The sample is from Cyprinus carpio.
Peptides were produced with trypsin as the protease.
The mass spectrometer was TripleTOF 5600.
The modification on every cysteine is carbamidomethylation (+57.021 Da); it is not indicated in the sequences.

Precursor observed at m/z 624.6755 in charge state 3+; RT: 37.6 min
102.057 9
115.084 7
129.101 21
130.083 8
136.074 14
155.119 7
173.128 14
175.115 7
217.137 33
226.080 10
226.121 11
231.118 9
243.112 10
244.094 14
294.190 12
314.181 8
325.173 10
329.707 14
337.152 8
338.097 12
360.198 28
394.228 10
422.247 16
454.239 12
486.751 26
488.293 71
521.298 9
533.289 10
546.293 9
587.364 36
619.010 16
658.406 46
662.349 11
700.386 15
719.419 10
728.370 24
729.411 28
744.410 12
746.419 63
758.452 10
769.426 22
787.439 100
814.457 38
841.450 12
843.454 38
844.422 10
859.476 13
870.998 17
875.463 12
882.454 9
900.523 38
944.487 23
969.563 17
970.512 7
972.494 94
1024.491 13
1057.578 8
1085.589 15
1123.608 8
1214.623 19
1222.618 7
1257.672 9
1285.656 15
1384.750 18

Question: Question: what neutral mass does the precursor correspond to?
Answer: That works out to 1871.005 Da: (m/z − 1.00728) × 3.

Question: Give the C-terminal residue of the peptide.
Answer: Arginine [R].

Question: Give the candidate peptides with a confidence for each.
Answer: MISRLQNEIEAVKGQR
P(correct): 99%

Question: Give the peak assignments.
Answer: 102.057 [immonium E], 217.137 [a2], 244.094 [internal NE], 294.190 [y5++], 314.181 [internal KGQ], 329.707 [y6++], 360.198 [y3], 394.228 [y7++], 486.751 [b8++], 488.293 [y4], 587.364 [y5], 619.010 [parent-NH3+++], 658.406 [y6], 729.411 [b6], 769.426 [y7-H2O], 787.439 [y7], 814.457 [y14++], 843.454 [b7], 870.998 [y15++], 900.523 [y8], 972.494 [b8], 1085.589 [b9], 1214.623 [b10], 1257.672 [a11], 1285.656 [b11], 1384.750 [b12]

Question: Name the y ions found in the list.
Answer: y3, y4, y5, y6, y7, y8, y14 and y15.

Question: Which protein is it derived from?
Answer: Keratin 8 (A0A8C2IJM2), residues 778 to 793 (shared; other genes: 22).